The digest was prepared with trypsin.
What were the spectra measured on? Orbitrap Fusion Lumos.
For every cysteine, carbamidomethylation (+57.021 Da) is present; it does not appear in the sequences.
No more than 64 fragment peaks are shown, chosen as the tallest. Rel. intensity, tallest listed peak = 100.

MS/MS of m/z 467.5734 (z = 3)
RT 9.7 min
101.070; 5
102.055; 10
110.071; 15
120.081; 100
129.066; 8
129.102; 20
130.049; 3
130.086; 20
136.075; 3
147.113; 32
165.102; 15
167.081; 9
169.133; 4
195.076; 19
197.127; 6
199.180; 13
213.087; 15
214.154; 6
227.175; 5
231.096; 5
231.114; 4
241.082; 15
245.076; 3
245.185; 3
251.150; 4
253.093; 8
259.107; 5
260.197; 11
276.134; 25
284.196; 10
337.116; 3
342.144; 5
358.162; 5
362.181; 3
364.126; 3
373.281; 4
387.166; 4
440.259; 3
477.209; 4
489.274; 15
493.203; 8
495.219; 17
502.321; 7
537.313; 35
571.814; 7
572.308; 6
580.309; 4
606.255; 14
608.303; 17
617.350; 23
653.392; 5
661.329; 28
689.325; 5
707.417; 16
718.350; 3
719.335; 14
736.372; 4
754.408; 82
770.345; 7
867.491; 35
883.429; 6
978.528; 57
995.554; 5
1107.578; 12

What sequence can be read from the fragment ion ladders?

The precursor appears at m/z 467.5734 with charge 3+; its neutral mass is 1399.698 Da.

Start at 19.018 (water plus a proton) and follow the y series from the C-terminus:
y1 147.113: +128.095 = K
y2 260.197: +113.084 = L/I
y3 373.281: +113.084 = L/I
y4 502.321: +129.040 = E
y5 617.350: +115.029 = D
y6 754.408: +137.058 = H
y7 867.491: +113.083 = L/I
y8 995.554: +128.063 = Q
MH+ exceeds the last y ion by 405.15, corresponding to a stretch of undetermined residues

These steps get as far as [405.15]QLHDELLK, leaving the gaps open. Mass does not tell L from I, so L stands for either.

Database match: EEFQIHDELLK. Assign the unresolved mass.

405.15 = EEF (calculated 405.154)
The peptide's calculated mass is 1399.698 Da.

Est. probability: 0.99
What each peak is: 120.081 = F immonium; 754.408 = y6; 978.528 = y8-NH3; 867.491 = y7; 147.113 = y1; 276.134 = internal FQ; 617.350 = y5; 130.086 = y1-NH3; 129.102 = y1-H2O; 495.219 = internal IHDE; 241.082 = b2-H2O; 489.274 = y8-H2O(2+); 110.071 = H immonium; 199.180 = internal LL-CO; 260.197 = y2; 102.055 = a1; 253.093 = internal HD; 502.321 = y4; 571.814 = y9(2+); 231.096 = a2; 995.554 = y8; 227.175 = internal LL; 358.162 = internal DEL; 101.070 = Q immonium; 251.150 = internal IH; 373.281 = y3; 245.076 = internal DE